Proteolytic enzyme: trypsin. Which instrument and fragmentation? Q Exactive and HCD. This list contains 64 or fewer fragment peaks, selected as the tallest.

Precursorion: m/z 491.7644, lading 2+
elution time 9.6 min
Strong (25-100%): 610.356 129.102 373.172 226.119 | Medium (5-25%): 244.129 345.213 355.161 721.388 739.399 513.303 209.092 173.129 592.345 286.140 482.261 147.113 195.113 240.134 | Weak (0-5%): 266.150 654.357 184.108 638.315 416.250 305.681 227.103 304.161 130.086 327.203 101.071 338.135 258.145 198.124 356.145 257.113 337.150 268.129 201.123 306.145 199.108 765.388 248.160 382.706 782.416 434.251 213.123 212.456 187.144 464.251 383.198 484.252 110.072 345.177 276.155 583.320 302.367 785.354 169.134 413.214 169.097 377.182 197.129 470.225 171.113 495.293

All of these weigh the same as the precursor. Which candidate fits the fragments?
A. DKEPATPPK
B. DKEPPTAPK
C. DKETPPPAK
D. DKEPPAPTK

(D)

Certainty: very high, 99%
Matched peaks: {"y6": 610.36, "y1-H2O": 129.10, "b3": 373.17, "b2-H2O": 226.12, "b2": 244.13, "y3": 345.21, "b3-H2O": 355.16, "y7-H2O": 721.39, "y7": 739.40, "y5": 513.30, "y6-H2O": 592.35, "y1": 147.11, "int. PP": 195.11, "int. KE-H2O": 240.13, "int. PPA": 266.15, "b6": 638.32, "y4": 416.25, "y6++": 305.68, "b2-NH3": 227.10, "y1-NH3": 130.09, "y3-H2O": 327.20, "int. KE": 258.15, "b3-NH3": 356.15, "int. PT": 199.11, "y2": 248.16, "y8++": 434.25, "int. PPAPT": 464.25, "a3": 345.18, "int. PA": 169.10, "b4": 470.23, "int. PT-CO": 171.11, "y5-H2O": 495.29}